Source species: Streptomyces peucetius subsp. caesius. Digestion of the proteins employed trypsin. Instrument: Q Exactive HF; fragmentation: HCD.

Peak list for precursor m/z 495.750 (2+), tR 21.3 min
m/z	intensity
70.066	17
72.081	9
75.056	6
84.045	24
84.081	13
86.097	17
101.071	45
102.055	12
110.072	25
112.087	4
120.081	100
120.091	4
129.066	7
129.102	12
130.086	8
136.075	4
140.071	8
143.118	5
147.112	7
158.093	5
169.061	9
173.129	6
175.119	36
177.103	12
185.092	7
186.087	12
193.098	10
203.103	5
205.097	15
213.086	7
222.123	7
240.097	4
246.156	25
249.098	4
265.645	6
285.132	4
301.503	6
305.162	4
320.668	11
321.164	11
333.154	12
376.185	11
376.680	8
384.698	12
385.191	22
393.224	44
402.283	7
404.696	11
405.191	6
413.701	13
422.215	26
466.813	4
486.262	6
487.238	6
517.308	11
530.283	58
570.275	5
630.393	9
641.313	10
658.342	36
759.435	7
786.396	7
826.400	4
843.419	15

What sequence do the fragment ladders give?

The precursor appears at m/z 495.750 with charge 2+; its neutral mass is 989.485 Da.

Here is the y series, read from the C-terminus and starting from water plus a proton (19.018):
y1 175.119: +156.101 = R
y2 246.156: +71.037 = A
y3 393.224: +147.068 = F
y4 530.283: +137.059 = H
y5 658.342: +128.059 = Q
y6 786.396: +128.054 = Q
y7 843.419: +57.023 = G
Step from the final y ion to the whole peptide (MH+): 147.07 = F

b ladder, starting at 1.007 for a proton, read from the N-terminus:
b2 205.097: +204.090 = perhaps F + G (order unknown)
b3 333.154: +128.057 = Q

The matched peptide is FGQQHFAR, calculated mass 989.483 Da.

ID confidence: 0.99
Ions assigned:
mz,ion
120.081,imm(F)
530.283,y4
101.071,imm(Q)
393.224,y3
658.342,y5
175.119,y1
422.215,y7^2
246.156,y2
110.072,imm(H)
84.045,imm(Q-17)
385.191,y6-17^2
205.097,b2
843.419,y7
413.701,y7-17^2
177.103,a2
186.087,GQ internal
333.154,b3
321.164,y5-17^2
641.313,y5-17
786.396,y6
487.238,precursor-17^2
265.645,y4^2
158.093,y1-17
305.162,a3
112.087,imm(R-17)
826.400,y7-17
Likely co-fragmented peptide: ETELDRVK/2 at m/z 495.27, with y1 147.112, y3 402.283, y4 517.308, y5 630.393, y6 759.435